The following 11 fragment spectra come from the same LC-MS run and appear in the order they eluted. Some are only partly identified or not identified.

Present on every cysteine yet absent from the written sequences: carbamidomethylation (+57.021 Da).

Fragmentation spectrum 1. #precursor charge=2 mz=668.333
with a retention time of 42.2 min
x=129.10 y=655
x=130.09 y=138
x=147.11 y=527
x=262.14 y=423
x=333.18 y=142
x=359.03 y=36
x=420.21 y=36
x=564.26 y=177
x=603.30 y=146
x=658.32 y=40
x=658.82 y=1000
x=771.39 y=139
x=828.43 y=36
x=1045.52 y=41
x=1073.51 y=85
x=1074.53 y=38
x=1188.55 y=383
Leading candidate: EASRDVLGSSADK selected as M+1 (prob. 0.99)
Explained intensity: 98%
Bonds covered: 8 of 12
Residues whose order the peaks leave open: A2-V6
Assignments:
x=129.10 y=655 (y1-H2O)
x=130.09 y=138 (y1-NH3)
x=147.11 y=527 (y1)
x=262.14 y=423 (y2)
x=333.18 y=142 (y3)
x=359.03 y=36 (none)
x=420.21 y=36 (y4)
x=564.26 y=177 (y6)
x=603.30 y=146 (y12 2+)
x=658.32 y=40 (b6)
x=658.82 y=1000 (prec-H2O 2+)
x=771.39 y=139 (b7)
x=828.43 y=36 (b8)
x=1045.52 y=41 (a11)
x=1073.51 y=85 (b11)
x=1074.53 y=38 (none)
x=1188.55 y=383 (b12)

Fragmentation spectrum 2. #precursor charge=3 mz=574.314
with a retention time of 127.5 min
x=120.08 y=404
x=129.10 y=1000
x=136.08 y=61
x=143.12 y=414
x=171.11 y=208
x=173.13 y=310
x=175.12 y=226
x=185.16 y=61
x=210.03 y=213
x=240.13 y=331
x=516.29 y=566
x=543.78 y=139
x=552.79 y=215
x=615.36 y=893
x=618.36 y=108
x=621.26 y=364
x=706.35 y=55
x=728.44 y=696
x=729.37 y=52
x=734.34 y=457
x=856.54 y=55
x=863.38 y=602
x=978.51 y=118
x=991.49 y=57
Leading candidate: RDEGYIEKLVQVNR selected as M+2 (prob. 0.99)
Explained intensity: 58%
Bonds covered: 7 of 13
Residues whose order the peaks leave open: R1-Y5, Q11-N13
Assignments:
x=120.08 y=404 (none)
x=129.10 y=1000 (none)
x=136.08 y=61 (immonium Y)
x=143.12 y=414 (none)
x=171.11 y=208 (none)
x=173.13 y=310 (none)
x=175.12 y=226 (y1)
x=185.16 y=61 (none)
x=210.03 y=213 (none)
x=240.13 y=331 (none)
x=516.29 y=566 (y4)
x=543.78 y=139 (b9-H2O 2+)
x=552.79 y=215 (b9 2+)
x=615.36 y=893 (y5)
x=618.36 y=108 (none)
x=621.26 y=364 (b5)
x=706.35 y=55 (a6)
x=728.44 y=696 (y6)
x=729.37 y=52 (none)
x=734.34 y=457 (b6)
x=856.54 y=55 (y7)
x=863.38 y=602 (b7)
x=978.51 y=118 (none)
x=991.49 y=57 (b8)

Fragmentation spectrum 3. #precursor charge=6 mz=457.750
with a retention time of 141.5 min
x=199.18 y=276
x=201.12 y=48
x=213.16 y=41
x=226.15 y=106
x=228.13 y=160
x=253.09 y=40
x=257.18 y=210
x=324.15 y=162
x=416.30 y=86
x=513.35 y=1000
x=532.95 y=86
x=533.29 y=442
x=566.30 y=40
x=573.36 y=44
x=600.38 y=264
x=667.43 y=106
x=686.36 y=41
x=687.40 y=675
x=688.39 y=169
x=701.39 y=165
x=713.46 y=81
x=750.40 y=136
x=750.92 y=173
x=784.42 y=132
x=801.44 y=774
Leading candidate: VLWHPCTQMKDHEQLPLIPIKR selected as M+2 (prob. 0.60)
Assignments:
x=199.18 y=276 (none)
x=201.12 y=48 (none)
x=213.16 y=41 (b2)
x=226.15 y=106 (none)
x=228.13 y=160 (none)
x=253.09 y=40 (none)
x=257.18 y=210 (y4 2+)
x=324.15 y=162 (none)
x=416.30 y=86 (y3)
x=513.35 y=1000 (y4)
x=532.95 y=86 (none)
x=533.29 y=442 (none)
x=566.30 y=40 (none)
x=573.36 y=44 (none)
x=600.38 y=264 (none)
x=667.43 y=106 (none)
x=686.36 y=41 (none)
x=687.40 y=675 (none)
x=688.39 y=169 (none)
x=701.39 y=165 (none)
x=713.46 y=81 (none)
x=750.40 y=136 (none)
x=750.92 y=173 (none)
x=784.42 y=132 (none)
x=801.44 y=774 (none)

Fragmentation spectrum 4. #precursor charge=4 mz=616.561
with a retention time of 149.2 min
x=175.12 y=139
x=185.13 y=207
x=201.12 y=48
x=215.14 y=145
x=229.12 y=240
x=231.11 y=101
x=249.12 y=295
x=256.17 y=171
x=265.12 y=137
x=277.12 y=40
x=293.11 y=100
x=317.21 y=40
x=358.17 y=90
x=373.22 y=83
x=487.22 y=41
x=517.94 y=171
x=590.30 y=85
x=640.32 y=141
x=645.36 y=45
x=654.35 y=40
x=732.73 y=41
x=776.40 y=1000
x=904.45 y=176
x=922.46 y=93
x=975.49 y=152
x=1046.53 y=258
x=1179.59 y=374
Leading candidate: EFVEIYEPFKPQQSVEQAHR selected as M+2 (prob. 0.90)
Explained intensity: 70%
Bonds covered: 7 of 19
Residues whose order the peaks leave open: E1-F2, V3-I5, Y6-E7, P8-F9, P11-V15, E16-H19
Assignments:
x=175.12 y=139 (y1)
x=185.13 y=207 (none)
x=201.12 y=48 (int VE-CO)
x=215.14 y=145 (none)
x=229.12 y=240 (int VE)
x=231.11 y=101 (none)
x=249.12 y=295 (a2)
x=256.17 y=171 (none)
x=265.12 y=137 (int YE-CO)
x=277.12 y=40 (b2)
x=293.11 y=100 (int YE)
x=317.21 y=40 (none)
x=358.17 y=90 (b3-H2O)
x=373.22 y=83 (int PFK)
x=487.22 y=41 (b4-H2O)
x=517.94 y=171 (y13 3+)
x=590.30 y=85 (y10 2+)
x=640.32 y=141 (y5)
x=645.36 y=45 (none)
x=654.35 y=40 (y11 2+)
x=732.73 y=41 (none)
x=776.40 y=1000 (y13 2+)
x=904.45 y=176 (none)
x=922.46 y=93 (y15 2+)
x=975.49 y=152 (none)
x=1046.53 y=258 (none)
x=1179.59 y=374 (y10)

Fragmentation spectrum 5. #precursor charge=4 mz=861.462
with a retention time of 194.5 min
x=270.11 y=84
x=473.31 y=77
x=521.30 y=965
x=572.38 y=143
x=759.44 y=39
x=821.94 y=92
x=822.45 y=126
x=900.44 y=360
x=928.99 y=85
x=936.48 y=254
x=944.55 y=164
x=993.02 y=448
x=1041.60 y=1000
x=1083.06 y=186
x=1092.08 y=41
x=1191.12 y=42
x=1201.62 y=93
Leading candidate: TNKIIQQLEAEQMSKEIPTFAPGDTVVVQVK selected as M+1 (prob. 0.30); TNKIIQQIEAEQMSKEIPTFAPGDTVVVQVK selected as M+1 (prob. 0.30)
Assignments, taking the likeliest candidate:
x=270.11 y=84 (int PGD)
x=473.31 y=77 (y4)
x=521.30 y=965 (y10 2+)
x=572.38 y=143 (y5)
x=759.44 y=39 (none)
x=821.94 y=92 (none)
x=822.45 y=126 (none)
x=900.44 y=360 (none)
x=928.99 y=85 (none)
x=936.48 y=254 (b16 2+)
x=944.55 y=164 (y9)
x=993.02 y=448 (b17 2+)
x=1041.60 y=1000 (y10)
x=1083.06 y=186 (b19-H2O 2+)
x=1092.08 y=41 (b19 2+)
x=1191.12 y=42 (none)
x=1201.62 y=93 (none)

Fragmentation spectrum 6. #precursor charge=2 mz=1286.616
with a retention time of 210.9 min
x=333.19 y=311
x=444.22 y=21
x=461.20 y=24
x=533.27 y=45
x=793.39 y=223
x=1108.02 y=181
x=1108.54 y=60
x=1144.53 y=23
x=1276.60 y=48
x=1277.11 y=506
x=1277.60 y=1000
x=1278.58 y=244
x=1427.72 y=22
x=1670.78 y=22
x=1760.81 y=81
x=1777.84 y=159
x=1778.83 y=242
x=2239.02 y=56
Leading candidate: QLDLSLDDAREAVYGMPYAEWK selected as M+2 (prob. 0.20); QIDLSLDDAREAVYGMPYAEWK selected as M+2 (prob. 0.20); QVELSLDDAREAVYGMPYAEWK selected as M+2 (prob. 0.10)
Assignments, taking the likeliest candidate:
x=333.19 y=311 (y2)
x=444.22 y=21 (y3-H2O)
x=461.20 y=24 (int PYAE)
x=533.27 y=45 (y4)
x=793.39 y=223 (y6)
x=1108.02 y=181 (none)
x=1108.54 y=60 (none)
x=1144.53 y=23 (y9)
x=1276.60 y=48 (prec-H2O 2+)
x=1277.11 y=506 (prec-NH3 2+)
x=1277.60 y=1000 (none)
x=1278.58 y=244 (none)
x=1427.72 y=22 (none)
x=1670.78 y=22 (y14)
x=1760.81 y=81 (b16-NH3)
x=1777.84 y=159 (b16)
x=1778.83 y=242 (none)
x=2239.02 y=56 (none)

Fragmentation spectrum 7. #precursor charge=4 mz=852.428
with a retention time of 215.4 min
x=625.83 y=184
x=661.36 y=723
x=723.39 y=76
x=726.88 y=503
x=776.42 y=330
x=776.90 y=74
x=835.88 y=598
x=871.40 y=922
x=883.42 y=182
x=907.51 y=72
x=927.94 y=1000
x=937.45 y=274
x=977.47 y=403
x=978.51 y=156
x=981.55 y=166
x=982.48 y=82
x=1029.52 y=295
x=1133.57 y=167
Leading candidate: TKLASHGLDLVDAMVIAADSTASDEKVAEYER selected as M+1 (prob. 0.60)
Assignments:
x=625.83 y=184 (b12 2+)
x=661.36 y=723 (b13 2+)
x=723.39 y=76 (none)
x=726.88 y=503 (b14 2+)
x=776.42 y=330 (b15 2+)
x=776.90 y=74 (none)
x=835.88 y=598 (y15 2+)
x=871.40 y=922 (y16 2+)
x=883.42 y=182 (none)
x=907.51 y=72 (none)
x=927.94 y=1000 (y17 2+)
x=937.45 y=274 (none)
x=977.47 y=403 (y18 2+)
x=978.51 y=156 (none)
x=981.55 y=166 (none)
x=982.48 y=82 (none)
x=1029.52 y=295 (none)
x=1133.57 y=167 (none)

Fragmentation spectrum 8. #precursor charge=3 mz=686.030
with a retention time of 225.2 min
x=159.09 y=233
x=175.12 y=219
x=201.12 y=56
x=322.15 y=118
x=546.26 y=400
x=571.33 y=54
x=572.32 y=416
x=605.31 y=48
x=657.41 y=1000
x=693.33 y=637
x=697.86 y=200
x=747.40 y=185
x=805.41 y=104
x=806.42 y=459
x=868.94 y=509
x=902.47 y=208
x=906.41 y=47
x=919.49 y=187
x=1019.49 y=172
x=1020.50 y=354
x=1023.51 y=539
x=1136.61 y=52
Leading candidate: HSILIDASADILLFGNAER selected as M+1 (prob. 0.90)
Explained intensity: 44%
Bonds covered: 6 of 18
Residues whose order the peaks leave open: H1-D10, G15-E18
Assignments:
x=159.09 y=233 (none)
x=175.12 y=219 (y1)
x=201.12 y=56 (int SI)
x=322.15 y=118 (none)
x=546.26 y=400 (y5)
x=571.33 y=54 (none)
x=572.32 y=416 (none)
x=605.31 y=48 (none)
x=657.41 y=1000 (none)
x=693.33 y=637 (y6)
x=697.86 y=200 (none)
x=747.40 y=185 (none)
x=805.41 y=104 (none)
x=806.42 y=459 (y7)
x=868.94 y=509 (none)
x=902.47 y=208 (y8-NH3)
x=906.41 y=47 (none)
x=919.49 y=187 (y8)
x=1019.49 y=172 (none)
x=1020.50 y=354 (none)
x=1023.51 y=539 (b10)
x=1136.61 y=52 (b11)

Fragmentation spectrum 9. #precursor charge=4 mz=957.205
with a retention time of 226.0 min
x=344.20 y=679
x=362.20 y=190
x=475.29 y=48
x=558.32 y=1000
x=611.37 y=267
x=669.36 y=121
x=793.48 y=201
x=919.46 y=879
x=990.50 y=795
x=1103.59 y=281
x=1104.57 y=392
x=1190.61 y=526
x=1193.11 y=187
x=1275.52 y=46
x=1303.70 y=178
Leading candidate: FTLLPVCCLGNCDKAPALMIDDDTFGDVQPAGVSK selected as M+1 (prob. 0.55)
Assignments:
x=344.20 y=679 (b3-H2O)
x=362.20 y=190 (b3)
x=475.29 y=48 (b4)
x=558.32 y=1000 (y6)
x=611.37 y=267 (none)
x=669.36 y=121 (y7-NH3)
x=793.48 y=201 (none)
x=919.46 y=879 (none)
x=990.50 y=795 (none)
x=1103.59 y=281 (none)
x=1104.57 y=392 (b9)
x=1190.61 y=526 (none)
x=1193.11 y=187 (none)
x=1275.52 y=46 (none)
x=1303.70 y=178 (none)

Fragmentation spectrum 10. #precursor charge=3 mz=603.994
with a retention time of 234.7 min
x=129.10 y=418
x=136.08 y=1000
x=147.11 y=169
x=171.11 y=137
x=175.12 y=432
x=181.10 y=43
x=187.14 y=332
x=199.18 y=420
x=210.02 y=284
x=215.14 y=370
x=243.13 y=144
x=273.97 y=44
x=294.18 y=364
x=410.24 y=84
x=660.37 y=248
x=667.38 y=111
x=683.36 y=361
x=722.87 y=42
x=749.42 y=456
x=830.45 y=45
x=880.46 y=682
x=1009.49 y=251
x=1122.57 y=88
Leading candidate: LPQALGSYVMENVLFK selected as M+1 (prob. 0.75); VPQALASYVMENVLFK selected as M+1 (prob. 0.10)
Assignments, taking the likeliest candidate:
x=129.10 y=418 (y1-H2O)
x=136.08 y=1000 (immonium Y)
x=147.11 y=169 (y1)
x=171.11 y=137 (int LG)
x=175.12 y=432 (none)
x=181.10 y=43 (none)
x=187.14 y=332 (none)
x=199.18 y=420 (none)
x=210.02 y=284 (none)
x=215.14 y=370 (none)
x=243.13 y=144 (none)
x=273.97 y=44 (none)
x=294.18 y=364 (y2)
x=410.24 y=84 (b4)
x=660.37 y=248 (none)
x=667.38 y=111 (b7)
x=683.36 y=361 (none)
x=722.87 y=42 (none)
x=749.42 y=456 (y6)
x=830.45 y=45 (b8)
x=880.46 y=682 (y7)
x=1009.49 y=251 (none)
x=1122.57 y=88 (none)

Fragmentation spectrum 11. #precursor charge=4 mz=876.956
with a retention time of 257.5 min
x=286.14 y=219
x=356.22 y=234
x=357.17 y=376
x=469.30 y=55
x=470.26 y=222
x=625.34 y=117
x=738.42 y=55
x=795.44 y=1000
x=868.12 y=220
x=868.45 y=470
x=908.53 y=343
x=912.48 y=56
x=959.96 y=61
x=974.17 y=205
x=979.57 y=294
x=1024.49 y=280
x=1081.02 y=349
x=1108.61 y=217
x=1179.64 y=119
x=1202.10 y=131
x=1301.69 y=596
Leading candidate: ALIDGLADMPAADATVRAELEAQAEALGLAELHR selected as M+3 (prob. 0.90)
Explained intensity: 76%
Bonds covered: 9 of 33
Residues whose order the peaks leave open: A1-G5, L6-M9, P10-Q23, A30-R34
Assignments:
x=286.14 y=219 (int IDG)
x=356.22 y=234 (none)
x=357.17 y=376 (int DGLA)
x=469.30 y=55 (none)
x=470.26 y=222 (b5)
x=625.34 y=117 (y5)
x=738.42 y=55 (y6)
x=795.44 y=1000 (y7)
x=868.12 y=220 (y25 3+)
x=868.45 y=470 (y25 3+ isotope)
x=908.53 y=343 (y8)
x=912.48 y=56 (none)
x=959.96 y=61 (none)
x=974.17 y=205 (none)
x=979.57 y=294 (y9)
x=1024.49 y=280 (none)
x=1081.02 y=349 (none)
x=1108.61 y=217 (y10)
x=1179.64 y=119 (y11)
x=1202.10 y=131 (none)
x=1301.69 y=596 (y25 2+)

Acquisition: This one is from Pseudomonas putida KT2440. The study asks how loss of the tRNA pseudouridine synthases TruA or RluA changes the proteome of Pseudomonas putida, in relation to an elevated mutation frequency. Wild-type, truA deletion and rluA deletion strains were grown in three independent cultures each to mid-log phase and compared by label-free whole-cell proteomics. Conditions of this sample: strain: PaW85 (KT2440 isogenic); material: whole cells; genotype: wild type; medium: M9 glucose + casamino acids; time: mid-log phase. Peptides were generated by digestion with trypsin. The instrument in this experiment was LTQ Orbitrap XL.